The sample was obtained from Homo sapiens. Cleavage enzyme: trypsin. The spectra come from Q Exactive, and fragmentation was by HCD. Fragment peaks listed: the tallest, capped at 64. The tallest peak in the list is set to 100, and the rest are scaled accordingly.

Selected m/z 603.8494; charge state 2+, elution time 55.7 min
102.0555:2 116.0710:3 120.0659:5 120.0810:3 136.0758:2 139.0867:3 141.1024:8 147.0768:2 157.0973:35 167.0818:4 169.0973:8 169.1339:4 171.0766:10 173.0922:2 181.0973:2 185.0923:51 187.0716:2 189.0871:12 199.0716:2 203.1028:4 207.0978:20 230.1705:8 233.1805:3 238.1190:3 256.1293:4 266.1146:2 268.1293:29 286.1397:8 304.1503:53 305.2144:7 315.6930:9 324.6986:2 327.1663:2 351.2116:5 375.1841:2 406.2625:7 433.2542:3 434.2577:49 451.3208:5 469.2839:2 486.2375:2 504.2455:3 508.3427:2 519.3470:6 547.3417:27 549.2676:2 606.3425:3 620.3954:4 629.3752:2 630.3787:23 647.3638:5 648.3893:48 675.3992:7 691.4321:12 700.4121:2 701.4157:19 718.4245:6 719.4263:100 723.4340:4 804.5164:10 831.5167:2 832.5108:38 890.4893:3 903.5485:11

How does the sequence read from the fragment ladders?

The precursor sits at m/z 603.8494 with charge 2+, so the neutral mass is 1205.684 Da.

y ions, from the C-terminus, starting at water plus a proton (19.018):
y1 120.0659: +101.0481 = T
y2 207.0978: +87.0319 = S
y3 304.1503: +97.0525 = P
y4 375.1841: +71.0338 = A
Step from the last y ion to MH+: 831.51 = a gap, left open

In the b series, reading runs from the N-terminus and begins at a proton (1.007):
b1 434.2577: +433.2504 = E with the terminal +304.21
b2 547.3417: +113.0840 = L/I
b3 648.3893: +101.0476 = T
b4 719.4263: +71.0370 = A
b5 832.5108: +113.0845 = L/I
b6 903.5485: +71.0377 = A
Subtract the last b ion from the whole peptide (MH+, less water): 285.13 = perhaps E + R, or V + W (order unknown)

Matched peptide: [TMTpro]-EITALAPST. Calculated mass: 1205.683 Da. Note that the steps do not separate L from I.

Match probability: 99%
Fragment assignments: 120.0659 = y(1) +T | 207.0978 = y(2) +S | 304.1503 = y(3) +P | 375.1841 = y(4) +A | 434.2577 = b(1) +[TMTpro]-E | 547.3417 = b(2) +I | 648.3893 = b(3) +T | 719.4263 = b(4) +A | 832.5108 = b(5) +L | 903.5485 = b(6) +A | 102.0555 = y(1)-H2O | 189.0871 = y(2)-H2O | 286.1397 = y(3)-H2O | 630.3787 = b(3)-H2O | 701.4157 = b(4)-H2O | 406.2625 = a(1) | 519.3470 = a(2) | 620.3954 = a(3) | 691.4321 = a(4) | 804.5164 = a(5) | 141.1024 = internal-AP-CO | 157.0973 = internal-PS-CO | 167.0818 = internal-PS-H2O | 169.0973 = internal-AP | 173.0922 = internal-TA | 185.0923 = internal-PS | 238.1190 = internal-APS-H2O | 256.1293 = internal-APS | 305.2144 = intact tag